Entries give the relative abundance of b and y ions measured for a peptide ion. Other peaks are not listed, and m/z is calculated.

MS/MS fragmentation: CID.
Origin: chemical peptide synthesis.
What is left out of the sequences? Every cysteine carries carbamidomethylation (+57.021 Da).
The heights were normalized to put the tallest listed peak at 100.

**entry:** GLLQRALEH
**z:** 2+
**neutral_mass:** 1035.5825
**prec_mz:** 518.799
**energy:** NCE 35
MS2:
(881.520, 100) <b8>;
(866.484, 9) <y7>;
(753.400, 27) <y6>;
(752.478, 39) <b7>;
(639.394, 8) <b6>;
(625.342, 10) <y5>;
(568.357, 7) <b5>;
(490.288, 3) <y8²⁺>;
(469.241, 6) <y4>;
(441.264, 1) <b8²⁺>;
(433.746, 27) <y7²⁺>;
(412.255, 1) <b4>;
(398.203, 5) <y3>;
(377.204, 5) <y6²⁺>;
(285.119, 10) <y2>;
(284.197, 2) <b3>;
(171.113, 2) <b2>;
(156.077, 27) <y1>
//

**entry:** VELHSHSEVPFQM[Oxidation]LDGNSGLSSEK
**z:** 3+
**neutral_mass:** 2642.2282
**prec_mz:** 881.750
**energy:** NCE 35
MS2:
(1625.748, 2) <y15>;
(1390.675, 2) <b12>;
(1381.626, 1) <y13>;
(1262.616, 5) <b11>;
(1253.568, 7) <y12>;
(1249.069, 5) <b23²⁺>;
(1208.066, 2) <y22²⁺>;
(1184.547, 2) <b22²⁺>;
(1151.524, 2) <y21²⁺>;
(1141.031, 3) <b21²⁺>;
(1106.532, 13) <y11>;
(1097.515, 9) <b20²⁺>;
(1082.994, 2) <y20²⁺>;
(1040.973, 2) <b19²⁺>;
(1018.495, 73) <b9>;
(1012.463, 4) <b18²⁺>;
(993.448, 20) <y10>;
(970.949, 1) <y18²⁺>;
(968.947, 5) <b17²⁺>;
(919.427, 8) <b8>;
(911.925, 2) <b16²⁺>;
(862.912, 4) <y16²⁺>;
(825.901, 15) <b14²⁺>;
(821.400, 3) <y8>;
(813.377, 100) <y15²⁺>;
(790.384, 2) <b7>;
(769.359, 18) <b13²⁺>;
(707.357, 6) <y7>;
(703.352, 2) <b6>;
(695.841, 10) <b12²⁺>;
(691.317, 3) <y13²⁺>;
(631.812, 2) <b11²⁺>;
(627.288, 2) <y12²⁺>;
(620.325, 5) <y6>;
(563.304, 2) <y5>;
(558.278, 2) <b10²⁺>;
(509.751, 4) <b9²⁺>;
(460.217, 2) <b8²⁺>;
(450.219, 5) <y4>;
(363.187, 3) <y3>
//

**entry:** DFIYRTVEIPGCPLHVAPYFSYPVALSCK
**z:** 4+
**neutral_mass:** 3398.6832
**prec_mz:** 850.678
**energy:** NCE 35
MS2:
(1313.644, 36) <b22²⁺>;
(1232.112, 20) <b21²⁺>;
(1188.598, 9) <y21²⁺>;
(1171.582, 2) <y10>;
(1137.594, 16) <b9>;
(1132.056, 21) <y20²⁺>;
(1115.062, 26) <b19²⁺>;
(1095.559, 2) <y28³⁺>;
(1085.200, 1) <b28³⁺>;
(1083.529, 6) <y19²⁺>;
(1055.018, 5) <y18²⁺>;
(1046.536, 3) <y27³⁺>;
(1033.530, 2) <b18²⁺>;
(1031.856, 4) <b27³⁺>;
(1024.510, 18) <b8>;
(1008.842, 3) <y26³⁺>;
(1002.846, 12) <b26³⁺>;
(985.004, 44) <b17²⁺>;
(975.003, 3) <y17²⁺>;
(965.151, 11) <b25³⁺>;
(954.487, 1) <y25³⁺>;
(949.485, 2) <b16²⁺>;
(941.472, 4) <b24³⁺>;
(937.481, 7) <y8>;
(926.477, 3) <y16²⁺>;
(908.449, 4) <b23³⁺>;
(902.454, 1) <y24³⁺>;
(899.951, 2) <b15²⁺>;
(895.467, 3) <b7>;
(876.098, 3) <b22³⁺>;
(869.935, 8) <y15²⁺>;
(835.748, 4) <y22³⁺>;
(831.421, 6) <b14²⁺>;
(821.744, 7) <b21³⁺>;
(801.405, 2) <y14²⁺>;
(796.399, 3) <b6>;
(792.734, 12) <y21³⁺>;
(774.418, 100) <y7>;
(755.039, 15) <y20³⁺>;
(751.871, 3) <y13²⁺>;
(743.710, 4) <b19³⁺>;
(726.353, 4) <b12²⁺>;
(722.689, 2) <y19³⁺>;
(716.352, 5) <y12²⁺>;
(703.681, 1) <y18³⁺>;
(695.351, 2) <b5>;
(689.356, 3) <b18³⁺>;
(677.365, 6) <y6>;
(657.005, 2) <b17³⁺>;
(646.338, 3) <b11²⁺>;
(633.326, 2) <b16³⁺>;
(617.827, 2) <b10²⁺>;
(600.303, 1) <b15³⁺>;
(580.292, 2) <y15³⁺>;
(578.297, 10) <y5>;
(569.301, 6) <b9²⁺>;
(512.760, 4) <y9²⁺>;
(507.260, 5) <y4>;
(469.244, 6) <y8²⁺>;
(394.175, 5) <y3>;
(387.713, 18) <y7²⁺>;
(376.187, 1) <b3>;
(307.143, 2) <y2>
//

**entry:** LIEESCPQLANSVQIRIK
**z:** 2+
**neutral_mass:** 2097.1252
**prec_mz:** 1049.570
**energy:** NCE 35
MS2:
(1871.964, 3) <y16>;
(1838.943, 1) <b16>;
(1742.922, 2) <y15>;
(1682.842, 3) <b15>;
(1613.879, 9) <y14>;
(1569.758, 2) <b14>;
(1526.847, 17) <y13>;
(1441.699, 4) <b13>;
(1366.817, 100) <y12>;
(1342.631, 5) <b12>;
(1269.764, 5) <y11>;
(1255.599, 5) <b11>;
(1141.705, 19) <y10>;
(1070.519, 7) <b9>;
(1028.621, 57) <y9>;
(993.028, 12) <y17²⁺>;
(976.517, 15) <b17²⁺>;
(957.584, 54) <y8>;
(936.486, 32) <y16²⁺>;
(919.975, 6) <b16²⁺>;
(871.965, 28) <y15²⁺>;
(843.541, 24) <y7>;
(829.376, 4) <b7>;
(807.443, 21) <y14²⁺>;
(763.927, 9) <y13²⁺>;
(756.509, 11) <y6>;
(732.323, 10) <b6>;
(683.912, 14) <y12²⁺>;
(657.441, 28) <y5>;
(635.385, 3) <y11²⁺>;
(572.293, 3) <b5>;
(529.382, 18) <y4>;
(514.814, 1) <y9²⁺>;
(485.261, 4) <b4>;
(416.298, 14) <y3>;
(356.218, 4) <b3>
//